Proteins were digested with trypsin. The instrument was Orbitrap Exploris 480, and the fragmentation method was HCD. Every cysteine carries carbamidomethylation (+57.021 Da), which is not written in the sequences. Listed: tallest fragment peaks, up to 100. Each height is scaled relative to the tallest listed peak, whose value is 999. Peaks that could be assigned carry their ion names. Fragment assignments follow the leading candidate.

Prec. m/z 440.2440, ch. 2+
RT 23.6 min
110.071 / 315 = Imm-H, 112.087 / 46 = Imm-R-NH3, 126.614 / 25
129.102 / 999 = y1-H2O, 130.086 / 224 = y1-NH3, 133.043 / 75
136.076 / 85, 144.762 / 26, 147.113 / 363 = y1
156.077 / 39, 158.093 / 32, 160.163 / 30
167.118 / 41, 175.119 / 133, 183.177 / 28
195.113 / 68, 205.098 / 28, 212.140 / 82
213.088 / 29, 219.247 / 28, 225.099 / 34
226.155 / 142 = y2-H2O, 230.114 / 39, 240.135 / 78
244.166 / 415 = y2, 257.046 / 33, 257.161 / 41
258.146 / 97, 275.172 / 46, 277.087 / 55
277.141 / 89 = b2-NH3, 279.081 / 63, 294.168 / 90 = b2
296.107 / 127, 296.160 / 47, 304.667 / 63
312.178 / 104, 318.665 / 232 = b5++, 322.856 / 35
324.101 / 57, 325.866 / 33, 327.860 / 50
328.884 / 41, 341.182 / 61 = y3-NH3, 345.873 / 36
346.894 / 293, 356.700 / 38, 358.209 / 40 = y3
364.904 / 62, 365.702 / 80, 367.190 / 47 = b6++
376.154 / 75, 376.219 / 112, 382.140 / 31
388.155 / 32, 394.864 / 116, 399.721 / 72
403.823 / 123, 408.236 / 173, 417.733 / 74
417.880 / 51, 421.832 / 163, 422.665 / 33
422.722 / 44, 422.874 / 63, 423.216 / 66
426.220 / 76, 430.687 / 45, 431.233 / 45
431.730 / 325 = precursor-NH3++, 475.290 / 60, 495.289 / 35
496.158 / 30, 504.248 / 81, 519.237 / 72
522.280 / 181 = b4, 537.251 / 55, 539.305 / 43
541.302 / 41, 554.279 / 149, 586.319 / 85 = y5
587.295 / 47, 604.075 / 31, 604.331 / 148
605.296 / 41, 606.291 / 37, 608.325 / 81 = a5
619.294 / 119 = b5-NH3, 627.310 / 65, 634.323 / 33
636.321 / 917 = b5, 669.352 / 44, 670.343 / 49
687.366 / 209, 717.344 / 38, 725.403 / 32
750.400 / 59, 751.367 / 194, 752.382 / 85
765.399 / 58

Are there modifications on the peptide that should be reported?
No modifications to list.

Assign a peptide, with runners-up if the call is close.
- HRVENPK: strong

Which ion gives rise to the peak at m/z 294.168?
The ion at m/z 294.168 is b2, corresponding to the first 2 residues (HR), charge 1+.